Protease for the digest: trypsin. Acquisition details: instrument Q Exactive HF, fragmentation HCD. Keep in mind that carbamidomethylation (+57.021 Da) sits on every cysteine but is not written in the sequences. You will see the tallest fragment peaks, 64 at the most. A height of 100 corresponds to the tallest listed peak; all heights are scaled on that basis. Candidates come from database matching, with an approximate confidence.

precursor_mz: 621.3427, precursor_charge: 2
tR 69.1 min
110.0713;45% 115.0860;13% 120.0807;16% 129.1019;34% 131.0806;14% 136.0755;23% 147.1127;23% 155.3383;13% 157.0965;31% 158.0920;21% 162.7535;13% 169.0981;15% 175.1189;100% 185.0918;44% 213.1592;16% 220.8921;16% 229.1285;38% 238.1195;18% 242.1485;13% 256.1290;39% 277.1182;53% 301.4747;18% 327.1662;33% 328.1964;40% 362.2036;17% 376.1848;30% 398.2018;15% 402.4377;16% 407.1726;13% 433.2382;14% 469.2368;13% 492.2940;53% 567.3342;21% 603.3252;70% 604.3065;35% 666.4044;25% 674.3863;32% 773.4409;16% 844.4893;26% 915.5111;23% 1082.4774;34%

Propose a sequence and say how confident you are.
- SPAAAAVAVAAAGSK, probability 99%

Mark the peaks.
129.1019 y1-H2O, 147.1127 y1, 157.0965 a2, 185.0918 b2, 238.1195 b3-H2O, 242.1485 AAV internal, 256.1290 b3, 327.1662 b4, 362.2036 y4, 398.2018 b5, 433.2382 y5, 469.2368 b6, 674.3863 y8, 773.4409 y9, 844.4893 y10, 915.5111 y11

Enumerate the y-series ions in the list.
y1, y4, y5, y8, y9, y10 and y11.